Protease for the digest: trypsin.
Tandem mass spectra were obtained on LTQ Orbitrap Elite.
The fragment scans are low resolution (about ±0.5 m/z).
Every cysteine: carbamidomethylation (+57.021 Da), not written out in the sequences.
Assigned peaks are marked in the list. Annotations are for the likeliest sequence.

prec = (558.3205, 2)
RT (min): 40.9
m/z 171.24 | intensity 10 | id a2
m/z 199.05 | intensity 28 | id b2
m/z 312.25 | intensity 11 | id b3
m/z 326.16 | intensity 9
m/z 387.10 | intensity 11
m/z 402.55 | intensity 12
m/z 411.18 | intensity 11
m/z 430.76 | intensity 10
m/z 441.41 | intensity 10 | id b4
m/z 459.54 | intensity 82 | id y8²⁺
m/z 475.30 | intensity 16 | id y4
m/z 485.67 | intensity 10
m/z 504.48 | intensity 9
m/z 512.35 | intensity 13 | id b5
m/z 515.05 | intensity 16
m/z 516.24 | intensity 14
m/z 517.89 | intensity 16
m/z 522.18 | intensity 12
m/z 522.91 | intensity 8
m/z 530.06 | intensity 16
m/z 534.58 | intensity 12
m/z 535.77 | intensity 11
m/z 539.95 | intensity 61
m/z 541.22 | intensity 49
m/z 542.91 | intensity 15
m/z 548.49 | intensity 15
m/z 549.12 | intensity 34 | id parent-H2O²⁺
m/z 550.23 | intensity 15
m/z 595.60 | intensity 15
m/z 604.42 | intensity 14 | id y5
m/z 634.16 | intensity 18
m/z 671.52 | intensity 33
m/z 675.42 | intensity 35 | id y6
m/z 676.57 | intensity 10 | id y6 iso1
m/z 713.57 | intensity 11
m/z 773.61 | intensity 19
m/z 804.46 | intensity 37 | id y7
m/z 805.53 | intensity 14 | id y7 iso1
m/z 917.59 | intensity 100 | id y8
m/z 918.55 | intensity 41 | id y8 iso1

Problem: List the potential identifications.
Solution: VVIEAENLTK
Conf.: high, 99%

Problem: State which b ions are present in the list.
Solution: b2, b3, b4 and b5.

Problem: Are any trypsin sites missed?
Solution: None.

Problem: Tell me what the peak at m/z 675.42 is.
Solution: The signal at m/z 675.42 corresponds to y6, namely the last 6 residues (AENLTK), charge 1+.